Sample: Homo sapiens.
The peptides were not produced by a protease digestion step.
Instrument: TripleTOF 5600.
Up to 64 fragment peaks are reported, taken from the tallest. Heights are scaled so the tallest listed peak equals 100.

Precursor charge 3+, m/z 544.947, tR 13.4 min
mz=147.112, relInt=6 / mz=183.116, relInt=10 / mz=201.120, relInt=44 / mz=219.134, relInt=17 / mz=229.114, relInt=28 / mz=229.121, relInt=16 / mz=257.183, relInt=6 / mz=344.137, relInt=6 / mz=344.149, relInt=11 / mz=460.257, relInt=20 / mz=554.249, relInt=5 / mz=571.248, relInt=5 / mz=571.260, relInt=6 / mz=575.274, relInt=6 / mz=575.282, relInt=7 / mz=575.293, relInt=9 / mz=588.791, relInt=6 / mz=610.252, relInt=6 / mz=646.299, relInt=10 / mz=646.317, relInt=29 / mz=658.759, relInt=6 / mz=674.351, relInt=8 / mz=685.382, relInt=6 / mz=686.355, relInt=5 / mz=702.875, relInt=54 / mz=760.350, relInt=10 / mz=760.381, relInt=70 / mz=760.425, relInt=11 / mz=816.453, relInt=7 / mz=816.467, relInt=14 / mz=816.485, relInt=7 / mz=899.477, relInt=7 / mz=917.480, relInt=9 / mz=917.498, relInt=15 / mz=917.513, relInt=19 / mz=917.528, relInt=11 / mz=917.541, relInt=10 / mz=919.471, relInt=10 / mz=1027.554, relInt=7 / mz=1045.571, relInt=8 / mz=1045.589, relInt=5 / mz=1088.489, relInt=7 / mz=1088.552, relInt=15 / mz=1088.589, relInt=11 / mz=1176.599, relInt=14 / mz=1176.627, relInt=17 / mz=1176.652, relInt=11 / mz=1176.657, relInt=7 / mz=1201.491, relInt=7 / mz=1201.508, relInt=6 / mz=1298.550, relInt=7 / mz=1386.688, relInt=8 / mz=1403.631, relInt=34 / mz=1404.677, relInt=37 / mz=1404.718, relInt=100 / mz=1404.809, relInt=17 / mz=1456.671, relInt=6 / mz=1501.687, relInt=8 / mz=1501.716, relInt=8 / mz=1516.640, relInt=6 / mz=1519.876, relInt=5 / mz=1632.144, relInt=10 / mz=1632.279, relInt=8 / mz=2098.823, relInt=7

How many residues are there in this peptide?
The peptide is 14 residues long.

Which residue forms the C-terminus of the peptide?
Lysine, written K.

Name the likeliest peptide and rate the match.
LDLDMQTIKDNQAK
Reliability: 0.99
Competing matches: none found

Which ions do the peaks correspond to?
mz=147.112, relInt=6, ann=y1 / mz=183.116, relInt=10, ann=unknown / mz=201.120, relInt=44, ann=a2 / mz=219.134, relInt=17, ann=unknown / mz=229.114, relInt=28, ann=unknown / mz=229.121, relInt=16, ann=b2 / mz=257.183, relInt=6, ann=unknown / mz=344.137, relInt=6, ann=unknown / mz=344.149, relInt=11, ann=DLD internal / mz=460.257, relInt=20, ann=y4 / mz=554.249, relInt=5, ann=unknown / mz=571.248, relInt=5, ann=unknown / mz=571.260, relInt=6, ann=unknown / mz=575.274, relInt=6, ann=unknown / mz=575.282, relInt=7, ann=y5 / mz=575.293, relInt=9, ann=unknown / mz=588.791, relInt=6, ann=y10++ / mz=610.252, relInt=6, ann=unknown / mz=646.299, relInt=10, ann=unknown / mz=646.317, relInt=29, ann=y11++ / mz=658.759, relInt=6, ann=unknown / mz=674.351, relInt=8, ann=unknown / mz=685.382, relInt=6, ann=y6-H2O / mz=686.355, relInt=5, ann=y6-NH3 / mz=702.875, relInt=54, ann=y12++ / mz=760.350, relInt=10, ann=unknown / mz=760.381, relInt=70, ann=y13++ / mz=760.425, relInt=11, ann=unknown / mz=816.453, relInt=7, ann=y7 / mz=816.467, relInt=14, ann=unknown / mz=816.485, relInt=7, ann=unknown / mz=899.477, relInt=7, ann=y8-H2O / mz=917.480, relInt=9, ann=unknown / mz=917.498, relInt=15, ann=y8 / mz=917.513, relInt=19, ann=unknown / mz=917.528, relInt=11, ann=unknown / mz=917.541, relInt=10, ann=unknown / mz=919.471, relInt=10, ann=unknown / mz=1027.554, relInt=7, ann=y9-H2O / mz=1045.571, relInt=8, ann=y9 / mz=1045.589, relInt=5, ann=unknown / mz=1088.489, relInt=7, ann=unknown / mz=1088.552, relInt=15, ann=unknown / mz=1088.589, relInt=11, ann=unknown / mz=1176.599, relInt=14, ann=y10 / mz=1176.627, relInt=17, ann=unknown / mz=1176.652, relInt=11, ann=unknown / mz=1176.657, relInt=7, ann=unknown / mz=1201.491, relInt=7, ann=unknown / mz=1201.508, relInt=6, ann=unknown / mz=1298.550, relInt=7, ann=unknown / mz=1386.688, relInt=8, ann=y12-H2O / mz=1403.631, relInt=34, ann=unknown / mz=1404.677, relInt=37, ann=unknown / mz=1404.718, relInt=100, ann=y12 / mz=1404.809, relInt=17, ann=unknown / mz=1456.671, relInt=6, ann=unknown / mz=1501.687, relInt=8, ann=unknown / mz=1501.716, relInt=8, ann=y13-H2O / mz=1516.640, relInt=6, ann=unknown / mz=1519.876, relInt=5, ann=unknown / mz=1632.144, relInt=10, ann=unknown / mz=1632.279, relInt=8, ann=unknown / mz=2098.823, relInt=7, ann=unknown